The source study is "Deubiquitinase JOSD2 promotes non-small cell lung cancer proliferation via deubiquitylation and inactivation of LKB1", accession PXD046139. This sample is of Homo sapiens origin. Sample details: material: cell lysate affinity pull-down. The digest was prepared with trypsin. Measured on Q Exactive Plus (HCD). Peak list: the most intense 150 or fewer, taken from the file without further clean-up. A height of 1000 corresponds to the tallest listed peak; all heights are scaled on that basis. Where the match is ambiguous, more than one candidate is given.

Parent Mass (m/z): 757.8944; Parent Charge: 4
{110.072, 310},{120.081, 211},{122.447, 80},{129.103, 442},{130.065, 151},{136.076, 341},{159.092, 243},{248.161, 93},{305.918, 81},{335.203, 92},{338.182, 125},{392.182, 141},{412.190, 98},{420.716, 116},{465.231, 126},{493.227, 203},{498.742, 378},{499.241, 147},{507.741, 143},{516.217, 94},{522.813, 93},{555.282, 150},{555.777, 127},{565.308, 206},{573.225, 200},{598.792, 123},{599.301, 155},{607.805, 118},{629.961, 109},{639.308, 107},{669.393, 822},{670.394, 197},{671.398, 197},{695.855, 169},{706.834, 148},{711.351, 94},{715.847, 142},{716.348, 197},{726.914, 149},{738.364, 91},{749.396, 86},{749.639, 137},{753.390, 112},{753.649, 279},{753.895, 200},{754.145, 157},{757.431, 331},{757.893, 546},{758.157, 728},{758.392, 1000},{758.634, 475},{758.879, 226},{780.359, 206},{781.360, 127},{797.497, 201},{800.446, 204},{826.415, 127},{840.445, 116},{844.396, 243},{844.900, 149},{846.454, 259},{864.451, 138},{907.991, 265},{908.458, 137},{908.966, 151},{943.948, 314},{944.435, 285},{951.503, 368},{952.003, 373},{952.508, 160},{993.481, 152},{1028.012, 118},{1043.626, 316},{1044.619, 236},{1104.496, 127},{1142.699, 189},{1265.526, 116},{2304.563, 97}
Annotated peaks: 248.161 is y2 +TK, 669.393 is y7, 335.203 is y7²⁺, 797.497 is y8 +K, 1043.626 is y10 +FV, 1142.699 is y11 +V, 671.398 is y13²⁺ +QA, 907.991 is y17²⁺, 951.503 is y18²⁺ +S, 493.227 is b4, 420.716 is b7²⁺ +PLH, 507.741 is b9²⁺ +SS, 607.805 is b11²⁺ +LS, 715.847 is b13²⁺ +SE, 780.359 is b14²⁺ +E, 844.396 is b15²⁺ +Q, 943.948 is b17²⁺ +QA, 993.481 is b18²⁺ +V, 129.103 is y1-H2O, 726.914 is y14-NH3²⁺, 498.742 is b9-H2O²⁺, 555.282 is b10-H2O²⁺, 598.792 is b11-H2O²⁺, 706.834 is b13-H2O²⁺, 465.231 is a4, 753.390 is prec-H2O⁴⁺, 753.649 is prec-NH3⁴⁺, 757.893 is prec⁴⁺, 338.182 is int LHS, 110.072 is imm(H), 120.081 is imm(F), 499.241 is b9-H2O²⁺ 13C, 670.394 is y7 13C, 716.348 is b13²⁺ 13C, 753.895 is prec-NH3⁴⁺ 13C, 754.145 is prec-NH3⁴⁺ 13C2, 844.900 is b15²⁺ 13C, 952.003 is y18²⁺ 13C, 952.508 is y18²⁺ 13C2
Match: C[Pyro-carbamidomethyl]VIHPLHSSLSSEEQQAVFVKPPAGVTK
Match confidence: long shot
Lower-ranked matches: none